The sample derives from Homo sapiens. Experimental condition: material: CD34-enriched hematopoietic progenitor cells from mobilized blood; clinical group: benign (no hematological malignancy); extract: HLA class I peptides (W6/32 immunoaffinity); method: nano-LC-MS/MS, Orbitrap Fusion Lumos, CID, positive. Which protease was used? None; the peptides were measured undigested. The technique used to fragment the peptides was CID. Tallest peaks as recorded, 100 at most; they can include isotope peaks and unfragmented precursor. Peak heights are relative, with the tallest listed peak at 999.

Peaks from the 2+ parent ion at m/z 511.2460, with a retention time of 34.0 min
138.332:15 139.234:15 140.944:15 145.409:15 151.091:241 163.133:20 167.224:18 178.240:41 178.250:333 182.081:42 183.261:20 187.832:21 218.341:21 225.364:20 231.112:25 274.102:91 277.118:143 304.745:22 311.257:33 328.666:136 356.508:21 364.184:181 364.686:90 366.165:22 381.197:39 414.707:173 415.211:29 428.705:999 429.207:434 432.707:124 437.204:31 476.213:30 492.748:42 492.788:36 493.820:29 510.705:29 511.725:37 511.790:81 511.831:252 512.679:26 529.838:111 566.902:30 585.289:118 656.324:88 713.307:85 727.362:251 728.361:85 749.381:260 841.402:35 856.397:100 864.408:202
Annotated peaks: 277.118 = y2-H2O+ | 328.666 = b6++ | 364.184 = b7++ | 364.686 = b7++ M+1 | 366.165 = y3+ | 381.197 = b3+ | 428.705 = b8++ | 429.207 = b8++ M+1 | 437.204 = y4+ | 585.289 = b5+ | 656.324 = b6+ | 727.362 = b7+ | 728.361 = b7+ M+1 | 856.397 = b8+
Match: RSHGFAAEF
Posterior probability: 99%
Other contenders: -
Molecular formula: C46H64N14O13
Monoisotopic mass: 1020.4777 Da
Precursor error: -0.3 ppm
Bond coverage: 5 of 8
Taxon: Homo sapiens
Order taken from the database: R1-H3, G4-F5
Apparently also in the isolation window: SADPDNLKY, 2+, precursor 511.74. Ions: 182.081 = y1+ | 274.102 = b3+ | 713.307 = b7+ | 749.381 = y6+ | 841.402 = b8+ | 864.408 = y7+